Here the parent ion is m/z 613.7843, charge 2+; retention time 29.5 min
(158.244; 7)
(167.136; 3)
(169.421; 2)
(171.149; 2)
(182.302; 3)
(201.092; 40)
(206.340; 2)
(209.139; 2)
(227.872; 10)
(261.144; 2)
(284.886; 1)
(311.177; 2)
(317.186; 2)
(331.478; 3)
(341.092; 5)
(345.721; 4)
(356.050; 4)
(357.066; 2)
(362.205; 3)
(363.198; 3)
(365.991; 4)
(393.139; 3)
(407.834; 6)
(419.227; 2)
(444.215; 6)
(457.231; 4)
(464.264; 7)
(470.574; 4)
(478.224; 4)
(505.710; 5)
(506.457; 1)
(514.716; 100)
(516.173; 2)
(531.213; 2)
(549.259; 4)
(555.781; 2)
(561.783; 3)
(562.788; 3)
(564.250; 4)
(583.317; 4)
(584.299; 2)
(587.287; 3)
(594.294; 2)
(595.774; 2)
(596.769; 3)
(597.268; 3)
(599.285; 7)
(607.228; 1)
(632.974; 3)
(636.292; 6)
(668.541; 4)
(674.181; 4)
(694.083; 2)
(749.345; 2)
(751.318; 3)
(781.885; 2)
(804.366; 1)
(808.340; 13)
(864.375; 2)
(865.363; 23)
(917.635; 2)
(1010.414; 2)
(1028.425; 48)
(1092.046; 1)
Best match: VVYGGN(deam)SADSTR (almost certain)
Modifications: deamidation on N6
Elemental formula: C50H79N15O21
Calculated mass: 1225.5575 Da
Intensity explained: 55%
Bond coverage: 9 of 11
Order taken from the database: S10-R12
Identified fragments:
(158.244; 7) <n/a>
(167.136; 3) <n/a>
(169.421; 2) <n/a>
(171.149; 2) <a2>
(182.302; 3) <n/a>
(201.092; 40) <n/a>
(206.340; 2) <n/a>
(209.139; 2) <n/a>
(227.872; 10) <n/a>
(261.144; 2) <n/a>
(284.886; 1) <n/a>
(311.177; 2) <n/a>
(317.186; 2) <n/a>
(331.478; 3) <n/a>
(341.092; 5) <n/a>
(345.721; 4) <n/a>
(356.050; 4) <n/a>
(357.066; 2) <n/a>
(362.205; 3) <b3>
(363.198; 3) <y3>
(365.991; 4) <n/a>
(393.139; 3) <internal YGGN(deam)>
(407.834; 6) <n/a>
(419.227; 2) <b4>
(444.215; 6) <n/a>
(457.231; 4) <n/a>
(464.264; 7) <n/a>
(470.574; 4) <n/a>
(478.224; 4) <y4>
(505.710; 5) <y10-H2O++>
(506.457; 1) <n/a>
(514.716; 100) <y10++>
(516.173; 2) <n/a>
(531.213; 2) <n/a>
(549.259; 4) <y5>
(555.781; 2) <n/a>
(561.783; 3) <n/a>
(562.788; 3) <n/a>
(564.250; 4) <y11++>
(583.317; 4) <n/a>
(584.299; 2) <n/a>
(587.287; 3) <n/a>
(594.294; 2) <n/a>
(595.774; 2) <n/a>
(596.769; 3) <n/a>
(597.268; 3) <n/a>
(599.285; 7) <n/a>
(607.228; 1) <n/a>
(632.974; 3) <n/a>
(636.292; 6) <y6>
(668.541; 4) <n/a>
(674.181; 4) <n/a>
(694.083; 2) <n/a>
(749.345; 2) <b8>
(751.318; 3) <y7>
(781.885; 2) <n/a>
(804.366; 1) <n/a>
(808.340; 13) <y8>
(864.375; 2) <b9>
(865.363; 23) <y9>
(917.635; 2) <n/a>
(1010.414; 2) <y10-H2O>
(1028.425; 48) <y10>
(1092.046; 1) <n/a>

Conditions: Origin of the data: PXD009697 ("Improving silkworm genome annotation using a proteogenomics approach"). Derived from Bombyx mori. The peptides result from digestion with trypsin. Note that the instrument was LTQ Orbitrap.